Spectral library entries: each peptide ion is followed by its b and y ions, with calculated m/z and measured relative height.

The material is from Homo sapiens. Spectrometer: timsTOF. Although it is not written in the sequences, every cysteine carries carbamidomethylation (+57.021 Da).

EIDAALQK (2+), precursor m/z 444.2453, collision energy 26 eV
758.441 [100] = y7
500.235 [73] = b5
459.293 [72] = y4
388.255 [59] = y3
275.171 [54] = y2
530.330 [37] = y5
645.357 [34] = y6

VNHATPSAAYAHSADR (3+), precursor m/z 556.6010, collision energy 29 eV
481.228 [100] = y9^2
659.313 [86] = y13^2
410.191 [84] = y7^2
523.262 [82] = b5
585.274 [77] = y5
819.374 [71] = y7
961.449 [69] = y9
623.794 [63] = y12^2
351.178 [60] = b3
656.311 [51] = y6
849.421 [50] = b9
707.347 [49] = b7
422.215 [48] = b4
448.215 [48] = y4
573.270 [10] = y11^2
1246.581 [9] = y12

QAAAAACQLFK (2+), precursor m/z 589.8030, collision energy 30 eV
1050.540 [100] = y10
766.392 [66] = y6
908.466 [62] = y8
695.354 [58] = y5
837.429 [56] = y7
979.503 [18] = y9

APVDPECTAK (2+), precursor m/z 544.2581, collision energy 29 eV
705.324 [100] = y6
383.193 [95] = b4
319.198 [84] = y3
919.419 [81] = y8
820.351 [76] = y7
1016.472 [62] = y9
608.271 [58] = y5